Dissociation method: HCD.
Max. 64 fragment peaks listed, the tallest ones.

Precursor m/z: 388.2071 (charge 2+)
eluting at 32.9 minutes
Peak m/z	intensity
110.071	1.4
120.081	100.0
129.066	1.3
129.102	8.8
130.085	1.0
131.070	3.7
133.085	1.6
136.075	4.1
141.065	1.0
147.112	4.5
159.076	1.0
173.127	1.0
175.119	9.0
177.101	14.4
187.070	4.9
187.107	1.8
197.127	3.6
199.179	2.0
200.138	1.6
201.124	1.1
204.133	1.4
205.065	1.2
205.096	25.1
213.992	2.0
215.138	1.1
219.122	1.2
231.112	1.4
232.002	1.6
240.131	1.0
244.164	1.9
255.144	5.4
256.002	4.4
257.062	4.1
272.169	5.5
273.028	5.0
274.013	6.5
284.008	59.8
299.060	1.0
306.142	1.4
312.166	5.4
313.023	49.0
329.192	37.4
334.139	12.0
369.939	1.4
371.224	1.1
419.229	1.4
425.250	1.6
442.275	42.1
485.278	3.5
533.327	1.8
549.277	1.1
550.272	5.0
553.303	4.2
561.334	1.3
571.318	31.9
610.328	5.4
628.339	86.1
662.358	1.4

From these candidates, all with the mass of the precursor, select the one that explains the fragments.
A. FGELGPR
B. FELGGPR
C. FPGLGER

Best fit: A

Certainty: 99%
Peaks accounted for:
m/z 120.081: imm. F
m/z 159.076: internal-GE-CO
m/z 175.119: y1
m/z 177.101: a2
m/z 187.070: internal-GE
m/z 205.096: b2
m/z 255.144: y2-NH3
m/z 272.169: y2
m/z 306.142: a3
m/z 312.166: y3-NH3
m/z 329.192: y3
m/z 334.139: b3
m/z 425.250: y4-NH3
m/z 442.275: y4
m/z 553.303: y5-H2O
m/z 571.318: y5
m/z 610.328: y6-H2O
m/z 628.339: y6